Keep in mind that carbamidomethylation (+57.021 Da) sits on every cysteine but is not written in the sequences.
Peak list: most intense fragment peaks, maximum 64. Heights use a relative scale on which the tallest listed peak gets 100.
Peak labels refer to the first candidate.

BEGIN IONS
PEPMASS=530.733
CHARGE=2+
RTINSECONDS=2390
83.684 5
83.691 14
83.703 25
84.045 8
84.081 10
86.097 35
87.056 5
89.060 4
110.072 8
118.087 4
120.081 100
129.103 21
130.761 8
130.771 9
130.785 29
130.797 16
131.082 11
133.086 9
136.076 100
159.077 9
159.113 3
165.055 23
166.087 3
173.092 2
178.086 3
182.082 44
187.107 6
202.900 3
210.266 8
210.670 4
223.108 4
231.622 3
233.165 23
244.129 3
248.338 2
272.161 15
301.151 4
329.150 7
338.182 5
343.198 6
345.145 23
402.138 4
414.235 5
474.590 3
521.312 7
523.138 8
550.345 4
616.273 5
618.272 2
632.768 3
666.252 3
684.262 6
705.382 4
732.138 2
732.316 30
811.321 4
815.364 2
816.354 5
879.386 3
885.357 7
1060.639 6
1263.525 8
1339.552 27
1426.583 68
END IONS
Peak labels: y1 +Y (182.082) | y2 +F (329.150) | b2 +GT (159.077) | b6 (618.272) | b7 +N (732.316) | b8 +F (879.386) | y7-NH3 (885.357) | a2 (131.082) | imm. K-NH3 (84.081) | imm. N (87.056) | imm. F (120.081) | imm. Y (136.076)
Top hit: GTDKDTNFY
Match probability: 95%
Molecular formula: C46H65N11O18 | Backbone bonds with an ion: 4 of 8 | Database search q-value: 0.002 | Organism: Homo sapiens | Precursor neutral mass: 1059.451 Da | Order not fixed by the main ion series: G1-T2, D3-T6

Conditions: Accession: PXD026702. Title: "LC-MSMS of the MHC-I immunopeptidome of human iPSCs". The analysed material came from Homo sapiens. The sample: strain: Fibro-iPSC; material: cells; treatment: interferon gamma; dose: 40 ng/mL; time: 72 hours; extract: MHC class I immunoprecipitation (W6/32). The spectra come from peptides that were not subjected to protease digestion. Mass spectrometer: Q Exactive HF.